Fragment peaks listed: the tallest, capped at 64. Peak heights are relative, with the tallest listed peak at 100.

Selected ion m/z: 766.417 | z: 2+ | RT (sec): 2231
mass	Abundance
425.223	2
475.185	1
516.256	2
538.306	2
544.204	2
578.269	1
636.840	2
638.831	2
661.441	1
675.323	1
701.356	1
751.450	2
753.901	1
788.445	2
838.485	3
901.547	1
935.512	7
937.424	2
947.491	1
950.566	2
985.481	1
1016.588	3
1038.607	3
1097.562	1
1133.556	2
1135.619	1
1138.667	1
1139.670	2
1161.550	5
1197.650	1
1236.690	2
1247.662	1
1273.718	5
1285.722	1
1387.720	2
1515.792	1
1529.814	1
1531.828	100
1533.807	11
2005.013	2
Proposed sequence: [-18.0106]-EFTRPEEIIFLR
Probability correct: 30%
Precursor neutral mass: 1530.819 Da
Annotated peaks: prec 1531.828, y10 1273.718, y8 1016.588, b4 516.256, y5 661.441, b9 1097.562

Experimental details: Biological source: Homo sapiens. The study asks which factors drive structural valve deterioration of bioprosthetic heart valves fixed with ethylene glycol diglycidyl ether (EGDE) instead of glutaraldehyde. Proteomes of EGDE-treated bioprosthetic valves explanted because of structural valve deterioration were compared with native aortic valves excised for calcific aortic valve disease. Digestion enzyme: trypsin. MS instrument: maXis.